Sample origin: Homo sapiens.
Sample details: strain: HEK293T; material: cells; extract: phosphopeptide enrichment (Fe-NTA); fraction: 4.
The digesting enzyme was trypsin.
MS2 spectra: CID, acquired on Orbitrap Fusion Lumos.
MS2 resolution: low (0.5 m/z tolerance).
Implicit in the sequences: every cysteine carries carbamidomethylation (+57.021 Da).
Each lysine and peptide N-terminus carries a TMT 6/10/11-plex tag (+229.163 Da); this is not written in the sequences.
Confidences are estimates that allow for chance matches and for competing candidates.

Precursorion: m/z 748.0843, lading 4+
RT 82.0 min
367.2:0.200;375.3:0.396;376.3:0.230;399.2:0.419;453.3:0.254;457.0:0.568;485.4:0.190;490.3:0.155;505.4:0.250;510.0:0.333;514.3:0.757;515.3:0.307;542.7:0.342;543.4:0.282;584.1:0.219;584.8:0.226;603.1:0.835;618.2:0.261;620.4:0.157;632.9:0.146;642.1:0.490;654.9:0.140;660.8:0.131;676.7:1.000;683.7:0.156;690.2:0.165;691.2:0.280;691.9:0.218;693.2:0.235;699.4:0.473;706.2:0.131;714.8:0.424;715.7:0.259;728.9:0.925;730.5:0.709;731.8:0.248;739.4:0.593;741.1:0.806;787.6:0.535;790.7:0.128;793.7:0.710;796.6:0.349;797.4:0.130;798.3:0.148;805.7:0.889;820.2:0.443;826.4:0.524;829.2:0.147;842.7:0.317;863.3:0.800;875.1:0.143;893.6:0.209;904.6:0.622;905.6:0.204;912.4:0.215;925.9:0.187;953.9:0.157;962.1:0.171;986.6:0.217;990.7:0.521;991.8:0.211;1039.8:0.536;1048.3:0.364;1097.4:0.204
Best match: HFPGEDGDT[+79.9663]DEEFWIREDEK - high, 99%
Calculated monoisotopic mass: 2988.3221 Da
Explained intensity: 41%
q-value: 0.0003
Source protein: Chromatin remodeling regulator CECR2 (CECR2, Q9BXF3)
Position in protein: 538-557
Taxon: Homo sapiens
Neutral mass: 2988.308 Da
Stretches of unproven order: P3-E5, E12-F13, R16-E17, E19-K20
Ions assigned:
367.2,b1
399.2,b5++
453.3,y5++
457.0,b6++
485.4,b7++
505.4,y2
510.0,y6++
514.3,b2
515.3,b2 13C
542.7,b8++
620.4,y3
642.1,b10-H3PO4++
691.2,b10++
741.1,y9++
805.7,y10++
826.4,y18+++
829.2,b18+++
863.3,y11++
893.6,b13++
912.4,b6
953.9,y12++
962.1,y13-H3PO4++
986.6,b14++
1039.8,y14++
1097.4,y15++